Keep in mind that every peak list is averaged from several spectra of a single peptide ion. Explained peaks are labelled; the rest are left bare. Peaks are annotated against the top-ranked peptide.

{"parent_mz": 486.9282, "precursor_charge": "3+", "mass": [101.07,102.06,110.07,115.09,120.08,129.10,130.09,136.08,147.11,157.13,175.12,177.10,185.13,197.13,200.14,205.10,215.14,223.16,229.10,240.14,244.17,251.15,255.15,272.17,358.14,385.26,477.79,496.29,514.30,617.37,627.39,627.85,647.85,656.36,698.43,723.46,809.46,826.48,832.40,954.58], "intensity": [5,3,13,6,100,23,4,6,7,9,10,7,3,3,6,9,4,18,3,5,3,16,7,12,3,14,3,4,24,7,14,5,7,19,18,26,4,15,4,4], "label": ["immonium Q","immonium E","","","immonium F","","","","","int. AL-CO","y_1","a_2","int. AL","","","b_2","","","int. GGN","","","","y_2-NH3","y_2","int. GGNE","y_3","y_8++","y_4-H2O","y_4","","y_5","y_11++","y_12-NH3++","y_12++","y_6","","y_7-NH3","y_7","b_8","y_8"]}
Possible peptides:
  FGGNEKQALELPR (confident)
Elemental formula: C64H103N19O20; Calculated monoisotopic mass: 1457.7627 Da; Protein match: Trigger factor (tig, P0A850); Residues: 322-334; Residues whose order the peaks leave open: G3-E5

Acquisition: This one is from Escherichia coli. Fragmentation | HCD.